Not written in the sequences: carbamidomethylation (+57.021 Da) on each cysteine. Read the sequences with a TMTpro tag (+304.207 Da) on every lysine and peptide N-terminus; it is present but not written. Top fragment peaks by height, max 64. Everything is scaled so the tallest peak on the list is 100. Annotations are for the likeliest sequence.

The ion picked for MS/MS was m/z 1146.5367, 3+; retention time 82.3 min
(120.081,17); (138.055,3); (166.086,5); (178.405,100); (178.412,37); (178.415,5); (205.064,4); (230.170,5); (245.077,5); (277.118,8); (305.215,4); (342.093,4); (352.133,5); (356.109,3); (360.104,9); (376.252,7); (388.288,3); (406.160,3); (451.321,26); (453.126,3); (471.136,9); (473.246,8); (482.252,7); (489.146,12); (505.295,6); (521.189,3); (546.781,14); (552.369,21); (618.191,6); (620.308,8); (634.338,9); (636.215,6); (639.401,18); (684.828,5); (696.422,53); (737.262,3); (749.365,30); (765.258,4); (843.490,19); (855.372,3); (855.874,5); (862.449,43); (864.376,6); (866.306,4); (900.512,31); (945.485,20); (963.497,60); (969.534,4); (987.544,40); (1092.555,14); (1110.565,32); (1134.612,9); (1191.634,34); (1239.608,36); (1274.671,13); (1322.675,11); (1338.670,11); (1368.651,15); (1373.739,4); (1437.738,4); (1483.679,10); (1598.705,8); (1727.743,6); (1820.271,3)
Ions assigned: b6 (963.50) | y4 (696.42) | b5 (862.45) | y7 (987.54) | b8 (1239.61) | y9 (1191.63) | b7 (1110.57) | y6 (900.51) | b4 (749.37) | y1 (451.32) | y2 (552.37) | b6-H2O (945.49) | y5 (843.49) | y3 (639.40) | imm(F) (120.08) | b9 (1368.65) | b7-H2O (1092.56) | y10-CH4SO (1274.67) | internal EEDD (489.15) | y10 (1338.67) | b10 (1483.68) | b3 (634.34) | y8 (1134.61) | internal EDD (360.10) | b11 (1598.71) | internal FE (277.12) | b1 (376.25) | b12 (1727.74) | b2 (505.30) | internal ED (245.08) | internal M[+15.9949]GF (352.13) | y7-H2O (969.53) | internal EDD-H2O (342.09) | y11 (1437.74) | cleaved tag (305.22) | internal M[+15.9949]G (205.06) | y11-CH4SO (1373.74) | internal FEE (406.16) | internal FEED (521.19)
Plausible peptides:
1. AEEDLTFEEDDEMAAVM[+15.9949]GFSGFGSTK [very likely, 90%]
2. AEEDLTFEEDDEM[+15.9949]AAVMGFSGFGSTK [long shot, 5%]
Modified residues: oxidation on M17; Formula: C136[13C]14H227N29[15N]4O54S2; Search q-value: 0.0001; From protein: Zinc finger matrin-type protein 2 (ZMAT2, Q96NC0); Observed mass: 3436.588 Da; Order not fixed by the main ion series: M13-A15

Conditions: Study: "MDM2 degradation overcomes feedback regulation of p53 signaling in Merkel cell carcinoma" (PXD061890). organism=Homo sapiens. The digesting enzyme was trypsin. The peptide ions were fragmented by HCD; the mass spectrometer was Orbitrap Fusion Lumos.